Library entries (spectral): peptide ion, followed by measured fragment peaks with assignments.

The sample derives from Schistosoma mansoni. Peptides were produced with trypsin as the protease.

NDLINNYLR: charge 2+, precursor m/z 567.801
-----
1) [80.43,3]
2) [84.04,4]
3) [84.08,7]
4) [86.10,80] "imm(L/I)"
5) [87.06,11] "a1"
6) [88.04,14] "imm(D)"
7) [101.07,7]
8) [110.07,9]
9) [120.08,7]
10) [127.09,4]
11) [129.10,7]
12) [136.08,7] "imm(Y)"
13) [147.11,5]
14) [158.09,4] "y1-NH3"
15) [166.09,4]
16) [175.12,18] "y1"
17) [183.11,4]
18) [184.07,9]
19) [185.06,6]
20) [186.12,8]
21) [199.18,6]
22) [200.14,7] "internal IN-CO"
23) [201.12,6]
24) [202.08,13] "a2"
25) [212.07,3] "b2-H2O"
26) [217.08,4]
27) [228.13,8] "internal IN"
28) [229.09,5] "internal NN"
29) [230.08,39] "b2"
30) [244.17,5]
31) [259.12,8]
32) [259.16,4]
33) [262.14,4]
34) [271.11,6]
35) [271.18,3] "y2-NH3"
36) [281.11,5]
37) [284.12,8]
38) [288.20,3] "y2"
39) [308.12,4]
40) [317.18,29]
41) [325.15,4] "b3-H2O"
42) [326.14,6] "b3-NH3"
43) [343.16,33] "b3"
44) [347.14,4]
45) [375.23,3]
46) [386.13,3]
47) [392.16,4] "internal NNY"
48) [396.52,4]
49) [434.24,3] "y3-NH3"
50) [451.27,5] "y3"
51) [548.28,3] "y4-NH3"
52) [565.31,13] "y4"
53) [634.33,6]
54) [662.33,13] "y5-NH3"
55) [679.35,100] "y5"
56) [690.32,4]
57) [721.36,20]
58) [775.41,8] "y6-NH3"
59) [792.44,92] "y6"
60) [805.40,5]
61) [905.52,34] "y7"
62) [907.44,26]
63) [1020.55,3] "y8"
64) [1030.52,13]
-----
Estimated probability: 0.99

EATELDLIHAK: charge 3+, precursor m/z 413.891
-----
1) [86.10,100] "imm(L/I)"
2) [88.04,6] "imm(D)"
3) [99.78,2]
4) [102.06,21] "a1"
5) [110.06,3]
6) [110.07,27] "imm(H)"
7) [120.08,9]
8) [129.07,2]
9) [129.10,7] "y1-H2O"
10) [130.09,5] "y1-NH3"
11) [132.10,3]
12) [136.08,4]
13) [140.07,4]
14) [147.11,8] "y1"
15) [155.08,29]
16) [168.07,3]
17) [173.09,10] "a2"
18) [175.12,8]
19) [183.08,12] "b2-H2O"
20) [183.11,3]
21) [185.09,5]
22) [197.13,10]
23) [199.18,2]
24) [200.14,2] "y2-H2O"
25) [201.09,2] "b2"
26) [201.12,19] "y2-NH3"
27) [203.10,16] "internal TE-CO"
28) [209.10,18] "internal HA"
29) [213.09,3] "internal TE-H2O"
30) [215.14,10]
31) [218.15,13] "y2"
32) [223.16,3] "internal IH-CO"
33) [227.11,2]
34) [229.12,7] "internal LD"
35) [231.10,16] "internal TE"
36) [238.12,3]
37) [251.15,10] "internal IH"
38) [284.12,7] "b3-H2O"
39) [322.19,2] "internal IHA"
40) [337.20,3] "y3-H2O"
41) [340.15,2]
42) [355.21,38] "y3"
43) [367.16,2]
44) [395.16,7]
45) [397.01,3]
46) [397.05,4]
47) [397.08,5]
48) [397.11,4]
49) [419.20,3]
50) [453.23,2]
51) [468.29,31] "y4"
52) [479.26,4] "internal DLIH"
53) [544.36,5]
54) [550.30,4]
55) [561.88,2]
56) [581.38,23] "y5"
57) [600.35,4]
58) [605.26,7]
59) [678.40,3] "y6-H2O"
60) [696.41,45] "y6"
61) [697.29,11]
62) [809.49,14] "y7"
63) [907.05,3]
64) [922.48,3]
-----
Estimated probability: 0.99

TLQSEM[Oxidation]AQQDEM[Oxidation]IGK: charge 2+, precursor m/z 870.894
-----
1) [128.17,4]
2) [129.10,25] "y1-H2O"
3) [130.09,5] "y1-NH3"
4) [147.11,15] "y1"
5) [170.64,3]
6) [186.12,4] "y2-H2O"
7) [187.14,100] "a2"
8) [198.09,9] "internal QS-H2O"
9) [199.07,4]
10) [200.14,4]
11) [200.26,3]
12) [204.13,57] "y2"
13) [215.14,35] "b2"
14) [216.10,6] "internal QS"
15) [228.13,16]
16) [242.15,3] "internal LQ"
17) [270.30,3]
18) [277.09,4] "internal EM[Oxidation]"
19) [282.11,3]
20) [294.18,6]
21) [303.17,3]
22) [308.16,4]
23) [315.54,3]
24) [317.22,20] "y3"
25) [325.19,5] "b3-H2O"
26) [328.11,6]
27) [343.20,16] "b3"
28) [364.12,5] "internal SEM[Oxidation]"
29) [368.34,4]
30) [394.06,11]
31) [394.11,18]
32) [394.14,10]
33) [395.23,6]
34) [457.14,6]
35) [464.25,20] "y4"
36) [475.15,7]
37) [499.22,4]
38) [511.29,5]
39) [529.30,7] "y5-CH4SO"
40) [537.53,5]
41) [556.26,9]
42) [593.30,21] "y5"
43) [643.30,15]
44) [708.32,22] "y6"
45) [772.39,8]
46) [819.35,19] "y7-NH3"
47) [828.22,6]
48) [836.38,27] "y7"
49) [853.40,9]
50) [883.41,5]
51) [947.41,16] "y8-NH3"
52) [964.44,20] "y8"
53) [971.47,37] "y9-CH4SO"
54) [1035.48,39] "y9"
55) [1110.04,6]
56) [1118.51,28] "y10-CH4SO"
57) [1182.51,13] "y10"
58) [1247.56,19] "y11-CH4SO"
59) [1270.59,29]
60) [1317.55,8]
61) [1334.58,43] "y12-CH4SO"
62) [1398.58,38] "y12"
63) [1576.30,44]
64) [1576.55,48]
-----
Estimated probability: 0.99

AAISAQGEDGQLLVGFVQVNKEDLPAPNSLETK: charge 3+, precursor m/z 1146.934
-----
1) [235.49,2]
2) [238.29,2]
3) [248.16,13] "y2"
4) [254.15,5] "internal AIS-H2O"
5) [256.17,13] "b3"
6) [270.11,2]
7) [272.16,2] "internal AIS"
8) [283.14,23] "internal APN"
9) [287.14,4] "internal SAQ"
10) [294.72,2]
11) [299.14,3] "internal PNS"
12) [299.17,3] "internal GQL"
13) [301.11,5] "internal DGQ"
14) [301.15,7]
15) [304.16,2] "internal VGF"
16) [313.18,2]
17) [315.13,2] "internal QGE"
18) [317.06,2]
19) [325.19,11] "b4-H2O"
20) [334.67,2]
21) [340.16,3]
22) [343.20,4] "b4"
23) [359.19,3] "y3-H2O"
24) [377.20,3] "y3"
25) [392.33,9]
26) [396.22,14] "b5-H2O"
27) [412.15,3]
28) [414.24,5] "b5"
29) [429.21,4]
30) [487.18,2]
31) [494.02,2]
32) [541.26,2] "internal PNSLE"
33) [577.32,6] "y5"
34) [600.30,2]
35) [711.29,8]
36) [788.42,63] "y7"
37) [938.49,3] "y9-H2O"
38) [956.50,100] "y9"
39) [1043.55,3] "y19++"
40) [1069.59,39] "y10"
41) [1131.57,3]
42) [1172.47,3]
43) [1184.61,10] "y11"
44) [1229.65,8]
45) [1240.58,5]
46) [1295.65,3] "y12-H2O"
47) [1298.67,4]
48) [1313.65,6] "y12"
49) [1441.73,3] "y13"
50) [1547.74,4]
51) [1555.79,19] "y14"
52) [1569.30,34]
53) [1654.84,5] "y15"
54) [1765.88,5] "y16-NH3"
55) [1783.92,13]
56) [1881.98,5] "y17"
57) [2069.04,6] "y19-NH3"
58) [2085.06,7]
59) [2086.08,26] "y19"
60) [2185.13,6] "y20"
-----
Estimated probability: 0.99